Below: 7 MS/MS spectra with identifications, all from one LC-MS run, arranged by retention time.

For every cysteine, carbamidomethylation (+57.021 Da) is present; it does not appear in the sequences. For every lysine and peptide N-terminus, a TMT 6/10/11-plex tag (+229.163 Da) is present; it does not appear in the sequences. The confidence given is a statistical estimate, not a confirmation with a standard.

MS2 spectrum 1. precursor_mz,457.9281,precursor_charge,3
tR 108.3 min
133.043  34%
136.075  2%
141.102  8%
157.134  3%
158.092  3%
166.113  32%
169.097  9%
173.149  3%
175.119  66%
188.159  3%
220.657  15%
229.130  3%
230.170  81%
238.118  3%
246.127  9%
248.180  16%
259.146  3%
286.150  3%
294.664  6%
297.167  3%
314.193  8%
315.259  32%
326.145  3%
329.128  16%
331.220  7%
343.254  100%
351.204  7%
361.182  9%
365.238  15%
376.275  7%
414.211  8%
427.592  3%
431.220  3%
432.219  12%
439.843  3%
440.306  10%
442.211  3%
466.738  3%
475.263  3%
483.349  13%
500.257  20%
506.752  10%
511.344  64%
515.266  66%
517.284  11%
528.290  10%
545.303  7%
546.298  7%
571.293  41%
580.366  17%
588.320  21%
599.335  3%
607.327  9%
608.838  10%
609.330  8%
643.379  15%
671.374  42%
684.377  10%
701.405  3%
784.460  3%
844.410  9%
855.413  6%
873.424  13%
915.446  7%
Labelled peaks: 133.043 = imm C(cam) | 141.102 = int PA-CO | 158.092 = y1-NH3 | 166.113 = y2(2+) | 169.097 = int PA | 175.119 = y1 | 230.170 = tag ion | 259.146 = y4(2+) | 286.150 = y5-NH3(2+) | 294.664 = y5(2+) | 314.193 = y2-NH3 | 315.259 = a1 | 329.128 = int PAC | 331.220 = y2 | 343.254 = b1 | 351.204 = y6(2+) | 414.211 = int AGER | 431.220 = y7(2+) | 440.306 = b2 | 442.211 = int PACI | 466.738 = y8(2+) | 483.349 = a3 | 500.257 = y4-NH3 | 506.752 = y9-NH3(2+) | 511.344 = b3 | 515.266 = y9(2+) | 517.284 = y4 | 571.293 = y5-NH3 | 588.320 = y5 | 599.335 = b9(2+) | 643.379 = a4 | 671.374 = b4 | 684.377 = y6-NH3 | 701.405 = y6 | 784.460 = b5 | 844.410 = y7-NH3 | 915.446 = y8-NH3
Shortlist:
1. IPACIAGERR	99%

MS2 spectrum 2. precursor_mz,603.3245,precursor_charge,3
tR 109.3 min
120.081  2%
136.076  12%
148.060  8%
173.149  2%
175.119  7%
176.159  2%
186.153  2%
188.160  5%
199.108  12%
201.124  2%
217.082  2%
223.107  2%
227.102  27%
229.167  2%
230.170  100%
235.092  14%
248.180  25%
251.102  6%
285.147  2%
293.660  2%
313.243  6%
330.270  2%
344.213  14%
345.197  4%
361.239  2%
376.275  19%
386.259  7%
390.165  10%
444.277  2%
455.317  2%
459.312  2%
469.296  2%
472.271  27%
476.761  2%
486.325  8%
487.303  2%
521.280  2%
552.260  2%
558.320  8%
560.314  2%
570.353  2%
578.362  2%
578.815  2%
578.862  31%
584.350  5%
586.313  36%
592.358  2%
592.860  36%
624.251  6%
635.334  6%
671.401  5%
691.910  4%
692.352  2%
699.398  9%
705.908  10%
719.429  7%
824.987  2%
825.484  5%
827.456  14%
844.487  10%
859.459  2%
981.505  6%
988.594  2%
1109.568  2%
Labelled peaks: 136.076 = imm Y | 148.060 = y1 | 217.082 = y2-H2O | 230.170 = tag ion | 235.092 = y2 | 344.213 = b1 | 390.165 = int PEY | 444.277 = a2 | 472.271 = b2 | 558.320 = a3 | 584.350 = b6-NH3(2+) | 586.313 = b3 | 592.860 = b6(2+) | 624.251 = y5 | 671.401 = a4 | 699.398 = b4 | 705.908 = b8(2+) | 827.456 = b5 | 981.505 = y6 | 1109.568 = y7
Shortlist:
1. NQNIQKPEYSE	99%

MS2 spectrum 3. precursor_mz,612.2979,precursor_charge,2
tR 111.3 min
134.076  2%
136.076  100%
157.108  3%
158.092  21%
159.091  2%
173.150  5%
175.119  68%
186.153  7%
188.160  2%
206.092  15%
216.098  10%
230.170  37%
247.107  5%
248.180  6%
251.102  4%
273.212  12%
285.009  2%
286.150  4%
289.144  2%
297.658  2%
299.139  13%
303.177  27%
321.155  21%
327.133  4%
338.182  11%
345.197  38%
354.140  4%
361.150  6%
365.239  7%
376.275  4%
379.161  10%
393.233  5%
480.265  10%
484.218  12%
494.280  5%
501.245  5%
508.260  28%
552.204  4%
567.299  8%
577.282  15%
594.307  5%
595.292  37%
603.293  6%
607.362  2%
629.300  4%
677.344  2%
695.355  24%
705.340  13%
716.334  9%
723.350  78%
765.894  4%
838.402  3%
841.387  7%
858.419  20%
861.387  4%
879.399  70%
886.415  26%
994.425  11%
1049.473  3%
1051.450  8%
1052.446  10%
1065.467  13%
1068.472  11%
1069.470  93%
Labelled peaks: 136.076 = imm Y | 157.108 = y1-H2O | 158.092 = y1-NH3 | 175.119 = y1 | 216.098 = int SQ | 230.170 = tag ion | 251.102 = int YS | 299.139 = int YY-CO | 321.155 = y2-NH3 | 327.133 = int YY | 338.182 = y2 | 345.197 = b1 | 361.150 = int YSQ-H2O | 379.161 = int YSQ | 480.265 = a2 | 484.218 = y3-NH3 | 501.245 = y3 | 508.260 = b2 | 567.299 = a3 | 577.282 = b3-H2O | 595.292 = b3 | 603.293 = p-H2O(2+) | 629.300 = y4 | 695.355 = a4 | 705.340 = b4-H2O | 716.334 = y5 | 723.350 = b4 | 858.419 = a5 | 861.387 = y6-H2O | 879.399 = y6 | 886.415 = b5 | 1049.473 = b6
Shortlist:
1. DYSQYYR	99%

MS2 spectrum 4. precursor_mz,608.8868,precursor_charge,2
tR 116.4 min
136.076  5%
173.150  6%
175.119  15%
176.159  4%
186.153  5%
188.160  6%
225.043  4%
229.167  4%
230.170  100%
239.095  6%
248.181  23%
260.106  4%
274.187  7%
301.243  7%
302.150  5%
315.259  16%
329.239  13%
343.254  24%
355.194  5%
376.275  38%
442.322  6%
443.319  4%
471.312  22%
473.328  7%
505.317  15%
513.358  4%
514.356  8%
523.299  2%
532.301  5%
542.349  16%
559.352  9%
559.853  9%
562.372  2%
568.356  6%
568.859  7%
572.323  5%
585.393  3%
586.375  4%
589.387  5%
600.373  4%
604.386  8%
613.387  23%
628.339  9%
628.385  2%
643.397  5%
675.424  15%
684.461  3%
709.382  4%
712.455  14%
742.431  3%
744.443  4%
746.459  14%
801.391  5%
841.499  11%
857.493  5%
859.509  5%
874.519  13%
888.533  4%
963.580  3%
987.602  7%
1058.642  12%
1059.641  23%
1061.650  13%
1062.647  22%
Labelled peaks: 230.170 = tag ion | 315.259 = a1 | 343.254 = b1 | 376.275 = y1 | 443.319 = a2 | 471.312 = b2 | 505.317 = y2 | 514.356 = a3 | 542.349 = b3 | 585.393 = a4 | 586.375 = y3-H2O | 600.373 = p-NH3(2+) | 604.386 = y3 | 613.387 = b4 | 675.424 = y4 | 684.461 = a5 | 712.455 = b5 | 746.459 = y5 | 841.499 = b6 | 857.493 = y6-NH3 | 874.519 = y6
Shortlist:
1. LQAAVEK	99%

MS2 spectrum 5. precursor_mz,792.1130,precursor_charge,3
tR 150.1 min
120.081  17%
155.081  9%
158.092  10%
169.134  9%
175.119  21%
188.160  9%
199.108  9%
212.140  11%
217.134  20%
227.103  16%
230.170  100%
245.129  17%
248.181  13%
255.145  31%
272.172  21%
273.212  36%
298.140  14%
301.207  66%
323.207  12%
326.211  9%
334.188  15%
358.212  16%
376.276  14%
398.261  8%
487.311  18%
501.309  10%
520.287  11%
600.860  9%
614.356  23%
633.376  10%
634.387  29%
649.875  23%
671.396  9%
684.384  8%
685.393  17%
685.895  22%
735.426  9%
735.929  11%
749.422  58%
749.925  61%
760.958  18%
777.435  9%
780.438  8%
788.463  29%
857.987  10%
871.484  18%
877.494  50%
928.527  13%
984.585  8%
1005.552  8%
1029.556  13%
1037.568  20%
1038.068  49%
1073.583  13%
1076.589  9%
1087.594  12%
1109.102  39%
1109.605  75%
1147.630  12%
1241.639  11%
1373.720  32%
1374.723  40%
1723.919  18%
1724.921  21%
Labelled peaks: 120.081 = imm F | 155.081 = int PG | 158.092 = y1-NH3 | 175.119 = y1 | 199.108 = int TP | 217.134 = int PF-CO | 227.103 = int PE | 230.170 = tag ion | 245.129 = int PF | 255.145 = y2-NH3 | 272.172 = y2 | 273.212 = a1 | 298.140 = int PEA | 301.207 = b1 | 326.211 = b4(2+) | 358.212 = int PFL | 398.261 = b2 | 501.309 = b8(2+) | 520.287 = y4 | 614.356 = b10(2+) | 633.376 = y5 | 634.387 = b4-NH3 | 649.875 = b11(2+) | 685.393 = b12(2+) | 685.895 = b12(2+)+i | 749.422 = b13(2+) | 749.925 = b13(2+)+i | 780.438 = y6 | 788.463 = b6-NH3 | 871.484 = b15(2+) | 877.494 = y7 | 984.585 = b8-NH3 | 1005.552 = y8 | 1037.568 = y19(2+) | 1076.589 = y9 | 1147.630 = y10 | 1373.720 = y12 | 1374.723 = y12+i | 1723.919 = y16 | 1724.921 = b15-NH3
Shortlist:
1. APPRPGPVPEAAQPFLFTPR	99%

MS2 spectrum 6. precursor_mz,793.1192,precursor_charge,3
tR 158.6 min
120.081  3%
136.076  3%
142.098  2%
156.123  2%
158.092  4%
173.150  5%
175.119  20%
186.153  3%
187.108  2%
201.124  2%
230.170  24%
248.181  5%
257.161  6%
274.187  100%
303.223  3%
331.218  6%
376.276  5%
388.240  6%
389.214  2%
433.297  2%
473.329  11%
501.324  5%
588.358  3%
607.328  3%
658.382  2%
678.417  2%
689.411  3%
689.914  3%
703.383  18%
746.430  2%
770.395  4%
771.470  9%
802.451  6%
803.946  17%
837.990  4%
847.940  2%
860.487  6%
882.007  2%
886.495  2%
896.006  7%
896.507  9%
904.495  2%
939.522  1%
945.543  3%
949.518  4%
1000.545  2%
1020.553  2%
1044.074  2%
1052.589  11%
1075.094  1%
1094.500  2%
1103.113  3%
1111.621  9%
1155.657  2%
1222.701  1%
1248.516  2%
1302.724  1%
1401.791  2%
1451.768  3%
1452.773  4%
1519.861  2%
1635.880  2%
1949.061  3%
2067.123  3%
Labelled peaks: 120.081 = imm F | 158.092 = y1-NH3 | 175.119 = y1 | 201.124 = int IS | 230.170 = tag ion | 257.161 = y2-NH3 | 274.187 = y2 | 303.223 = a1 | 331.218 = b1 | 388.240 = b2 | 389.214 = y3 | 473.329 = a3 | 501.324 = b3 | 588.358 = b4 | 658.382 = y6 | 689.411 = b9(2+) | 689.914 = b9(2+)+i | 703.383 = b5 | 746.430 = b10(2+) | 771.470 = y7 | 802.451 = b6 | 803.946 = b11(2+) | 837.990 = y13(2+) | 860.487 = b12(2+) | 886.495 = y8 | 896.006 = b13(2+) | 896.507 = b13(2+)+i | 945.543 = b14(2+) | 949.518 = b7 | 1000.545 = y9 | 1020.553 = b8 | 1044.074 = b16-NH3(2+) | 1052.589 = b16(2+)
Shortlist:
1. TGISDVFAKNDLAVVDVR	99%

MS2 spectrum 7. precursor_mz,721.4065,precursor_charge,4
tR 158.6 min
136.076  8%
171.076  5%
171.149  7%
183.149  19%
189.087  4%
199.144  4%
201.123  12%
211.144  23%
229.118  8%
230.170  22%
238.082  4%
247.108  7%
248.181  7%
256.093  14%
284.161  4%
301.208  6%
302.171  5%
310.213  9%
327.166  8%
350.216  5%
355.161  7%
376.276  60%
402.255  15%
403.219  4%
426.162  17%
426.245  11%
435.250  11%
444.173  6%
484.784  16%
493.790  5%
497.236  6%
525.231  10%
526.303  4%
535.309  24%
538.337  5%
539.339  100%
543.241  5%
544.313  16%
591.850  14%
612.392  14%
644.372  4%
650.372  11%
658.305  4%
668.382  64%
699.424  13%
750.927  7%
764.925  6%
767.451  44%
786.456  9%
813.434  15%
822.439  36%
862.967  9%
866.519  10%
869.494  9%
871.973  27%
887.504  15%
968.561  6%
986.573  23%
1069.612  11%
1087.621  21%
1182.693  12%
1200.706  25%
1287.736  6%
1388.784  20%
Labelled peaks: 136.076 = imm Y | 171.076 = int ST-H2O | 171.149 = int VV-CO | 183.149 = int PL-CO | 189.087 = int ST | 199.144 = int VV | 201.123 = int LS | 211.144 = int PL | 229.118 = int VE | 230.170 = tag ion | 284.161 = int TVT-H2O | 301.208 = b1 | 302.171 = int TVT | 310.213 = int VPL | 376.276 = y1 | 402.255 = b2 | 539.339 = y2 | 612.392 = b4 | 650.372 = y3-H2O | 668.382 = y3 | 699.424 = b5 | 767.451 = y4 | 786.456 = b6 | 866.519 = y5 | 869.494 = b7-H2O | 887.504 = b7 | 968.561 = b8-H2O | 986.573 = b8 | 1069.612 = b9-H2O | 1087.621 = b9 | 1182.693 = b10-H2O | 1200.706 = b10 | 1287.736 = b11
Shortlist:
1. ATPLSSTVTLSM(ox)SADVPLVVEYK	90%

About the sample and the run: Taxon: Homo sapiens. Recorded for this sample: material: lung tissue; clinical group: never-smoker lung adenocarcinoma without EGFR or ALK alteration; extract: tryptic peptides, high-pH reversed-phase fraction, global proteome; fraction: 7. The digest was prepared with trypsin. Instrument: Q Exactive (fragmentation by HCD).